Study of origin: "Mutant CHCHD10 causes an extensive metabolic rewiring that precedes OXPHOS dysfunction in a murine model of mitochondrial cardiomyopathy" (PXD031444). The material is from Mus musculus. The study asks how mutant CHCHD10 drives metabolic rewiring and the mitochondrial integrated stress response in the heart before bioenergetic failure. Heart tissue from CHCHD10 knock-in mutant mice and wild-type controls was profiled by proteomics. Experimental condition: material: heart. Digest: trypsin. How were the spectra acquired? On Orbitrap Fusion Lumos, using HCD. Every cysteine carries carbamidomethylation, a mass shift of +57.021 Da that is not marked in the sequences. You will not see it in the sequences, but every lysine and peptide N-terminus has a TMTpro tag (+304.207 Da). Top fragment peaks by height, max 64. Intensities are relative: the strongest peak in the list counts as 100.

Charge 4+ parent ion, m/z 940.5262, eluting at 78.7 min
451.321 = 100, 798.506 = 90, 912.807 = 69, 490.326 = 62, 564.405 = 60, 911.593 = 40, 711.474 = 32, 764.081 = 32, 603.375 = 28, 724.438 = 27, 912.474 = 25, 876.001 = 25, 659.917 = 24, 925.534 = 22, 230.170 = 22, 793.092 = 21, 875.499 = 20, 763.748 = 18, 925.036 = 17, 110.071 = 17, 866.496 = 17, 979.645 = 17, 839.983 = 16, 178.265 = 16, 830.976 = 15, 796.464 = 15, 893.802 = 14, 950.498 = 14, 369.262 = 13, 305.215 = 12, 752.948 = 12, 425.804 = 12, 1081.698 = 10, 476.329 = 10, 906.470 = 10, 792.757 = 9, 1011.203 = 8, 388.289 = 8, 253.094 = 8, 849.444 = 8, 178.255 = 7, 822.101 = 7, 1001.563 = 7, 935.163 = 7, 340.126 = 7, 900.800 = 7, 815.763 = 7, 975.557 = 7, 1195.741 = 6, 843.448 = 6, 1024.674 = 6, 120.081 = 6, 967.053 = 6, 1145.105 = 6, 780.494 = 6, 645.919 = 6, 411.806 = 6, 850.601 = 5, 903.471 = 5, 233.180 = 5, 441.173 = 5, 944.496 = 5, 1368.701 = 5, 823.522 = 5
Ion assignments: 451.321 (y1); 564.405 (y2); 711.474 (y3); 798.506 (y4); 911.593 (y5); 1024.674 (y6); 1081.698 (y7); 1195.741 (y8); 369.262 (b1++); 850.601 (b2); 425.804 (b2++); 979.645 (b3); 490.326 (b3++); 603.375 (b5++); 659.917 (b6++); 724.438 (b7++); 752.948 (b8++); 796.464 (b9++); 839.983 (b10++); 875.499 (b11++); 925.036 (b12++); 975.557 (b13++); 763.748 (b16+++); 792.757 (b17+++); 912.474 (b21+++); 780.494 (y4-H2O); 830.976 (b10-H2O++); 866.496 (b11-H2O++); 967.053 (b13-NH3++); 253.094 (internal-HD); 340.126 (internal-SHD); 441.173 (internal-TSHD); 110.071 (Imm-H); 120.081 (Imm-F); 305.215 (tag ion); 764.081 (b16+++ M+1); 793.092 (b17+++ M+1); 876.001 (b11++ M+1); 912.807 (b21+++ M+1); 925.534 (b12++ M+1)
Peptide candidates:
1. KIEPELEGSSAVTSHDSSTNGLISFIK (prob. 99%)
Modifications: only the fixed ones; Precursor error: +5.2 ppm; Explained intensity: 82%; Source protein: Glucose-6-phosphate isomerase (Gpi, P06745); Residues: 524-550